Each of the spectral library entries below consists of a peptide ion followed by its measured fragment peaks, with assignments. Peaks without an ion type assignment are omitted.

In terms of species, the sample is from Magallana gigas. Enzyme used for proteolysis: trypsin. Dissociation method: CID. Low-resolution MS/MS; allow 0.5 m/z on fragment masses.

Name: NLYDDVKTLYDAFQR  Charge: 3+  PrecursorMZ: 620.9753
817.48 <100%> = y13^2
736.36 <43%> = y12^2
799.49 <19%> = y6
636.40 <12%> = y5
800.45 <9%> = y6 M+1
228.06 <9%> = b2
391.28 <8%> = b3
521.34 <8%> = y4
450.42 <7%> = y3
531.96 <5%> = b9^2
720.30 <5%> = b6
400.47 <4%> = y6^2
604.55 <4%> = b10-H2O^2
637.44 <4%> = y5 M+1
571.40 <3%> = y9^2
1013.54 <2%> = y8
392.34 <2%> = b3 M+1
721.42 <2%> = b6 M+1
949.50 <2%> = b8
Match confidence: 99%

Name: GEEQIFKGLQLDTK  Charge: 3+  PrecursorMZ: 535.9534
710.61 <100%> = y12^2
525.54 <59%> = y9^2
646.09 <32%> = y11^2
680.07 <26%> = b12^2
604.46 <25%> = y5
581.99 <23%> = y10^2
774.47 <14%> = y7
476.31 <14%> = y4
248.22 <14%> = y2
671.00 <13%> = b12-H2O^2
474.19 <13%> = y12^3
557.29 <11%> = b5
451.97 <10%> = y8^2
704.31 <9%> = b6
187.06 <7%> = b2
565.81 <7%> = b10^2
501.80 <6%> = b9^2
444.17 <6%> = b4
1002.53 <5%> = b9
622.50 <5%> = b11^2
Match confidence: 99%

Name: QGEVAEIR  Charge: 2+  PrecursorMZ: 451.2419
442.41 <100%> = parent-H2O^2
488.39 <17%> = y4
417.45 <15%> = y3
175.22 <14%> = y1
288.29 <11%> = y2
587.34 <4%> = y5
597.26 <3%> = b6-NH3
186.17 <3%> = b2
Match confidence: 99%

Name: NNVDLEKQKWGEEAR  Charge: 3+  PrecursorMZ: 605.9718
745.15 <100%> = y12^2
794.71 <70%> = y13^2
747.43 <29%> = y6
561.32 <27%> = y5
687.64 <25%> = y11^2
566.49 <19%> = y9^2
821.37 <17%> = b14^2
246.22 <14%> = y2
568.39 <14%> = y14^3
328.15 <12%> = b3
628.52 <10%> = b10^2
229.19 <10%> = b2
748.47 <10%> = y6 M+1
562.44 <9%> = y5 M+1
504.34 <7%> = y4
630.93 <6%> = y10^2
941.53 <6%> = b8
212.13 <5%> = b2-NH3
375.26 <5%> = y3
Match confidence: 99%

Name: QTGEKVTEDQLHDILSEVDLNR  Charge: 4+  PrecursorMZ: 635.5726
517.35 <100%> = y4
616.36 <41%> = y5
962.54 <37%> = b17^2
854.67 <31%> = b15^2
832.49 <27%> = y7
402.33 <21%> = y3
617.54 <21%> = y5 M+1
798.25 <18%> = b14^2
945.55 <16%> = y8
518.38 <14%> = y4 M+1
745.43 <12%> = y6
898.00 <9%> = b16^2
289.25 <8%> = y2
Match confidence: 99%